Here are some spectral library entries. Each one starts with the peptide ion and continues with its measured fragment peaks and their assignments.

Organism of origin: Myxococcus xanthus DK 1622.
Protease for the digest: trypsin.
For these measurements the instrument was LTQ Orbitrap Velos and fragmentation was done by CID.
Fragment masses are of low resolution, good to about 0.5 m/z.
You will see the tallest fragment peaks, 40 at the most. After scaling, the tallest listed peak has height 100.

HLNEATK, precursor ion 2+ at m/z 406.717
171.02 : 12;
214.86 : 8;
223.12 : 6 <a2>;
251.12 : 12 <b2>;
302.55 : 8;
316.70 : 30;
319.09 : 13 <y3>;
321.15 : 47;
321.97 : 18;
332.88 : 8;
334.76 : 9;
342.29 : 7;
347.04 : 8;
348.85 : 7;
359.92 : 7;
360.86 : 30;
361.91 : 19;
362.89 : 28;
364.32 : 22;
375.78 : 6;
376.76 : 8;
378.00 : 10;
378.94 : 8;
380.75 : 8;
384.11 : 27;
385.13 : 12;
386.84 : 12;
388.03 : 27;
388.95 : 78;
389.97 : 16;
391.64 : 14;
397.00 : 22;
398.00 : 100 <p-H2O^2>;
494.11 : 7 <b4>;
562.20 : 24 <y5>;
565.24 : 7 <b5>;
641.36 : 41;
642.40 : 13;
666.29 : 9 <b6>;
675.34 : 14 <y6>
Conf.: confident, 99%

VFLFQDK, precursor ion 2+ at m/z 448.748
171.00 : 1;
219.10 : 33 <a2>;
220.21 : 3;
247.11 : 35 <b2>;
248.21 : 4;
262.25 : 3 <y2>;
284.17 : 1;
315.27 : 2;
325.93 : 3;
350.33 : 2;
360.20 : 9 <b3>;
362.23 : 1;
377.21 : 2;
378.17 : 1;
390.30 : 5;
391.99 : 2;
398.45 : 2;
399.23 : 1;
403.15 : 2;
414.09 : 1;
421.20 : 4;
426.22 : 2;
430.24 : 3;
431.22 : 5;
432.31 : 2;
439.36 : 2;
440.46 : 3;
529.68 : 13;
537.24 : 26 <y4>;
538.40 : 5 <y4+i>;
585.69 : 2;
586.30 : 10;
586.95 : 3;
621.89 : 4;
635.43 : 1;
649.67 : 2;
650.34 : 100 <y5>;
651.32 : 28 <y5+i>;
797.40 : 9 <y6>;
798.61 : 3
Conf.: confident, 99%

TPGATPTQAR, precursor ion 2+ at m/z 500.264
175.17 : 9 <y1>;
225.94 : 10;
274.18 : 20;
288.13 : 19;
327.26 : 17 <b4>;
375.26 : 8;
385.21 : 100;
392.17 : 13;
410.14 : 17 <b5-H2O>;
428.35 : 14 <b5>;
440.29 : 13;
443.19 : 9;
449.75 : 39 <y9^2>;
450.41 : 8;
453.98 : 26;
454.96 : 23;
456.11 : 21;
457.03 : 15;
469.31 : 10;
470.06 : 9;
470.77 : 9;
472.24 : 9;
478.05 : 18;
480.14 : 12;
481.35 : 26;
482.22 : 83;
483.13 : 55;
484.26 : 21;
485.10 : 12;
490.72 : 29;
491.55 : 75 <p-H2O^2>;
572.35 : 52 <y5>;
573.34 : 17 <y5+i>;
673.38 : 31 <y6>;
674.48 : 14 <y6+i>;
727.34 : 12;
801.36 : 26 <y8>;
802.56 : 10 <y8+i>;
814.38 : 17;
815.52 : 8
Conf.: confident, 98%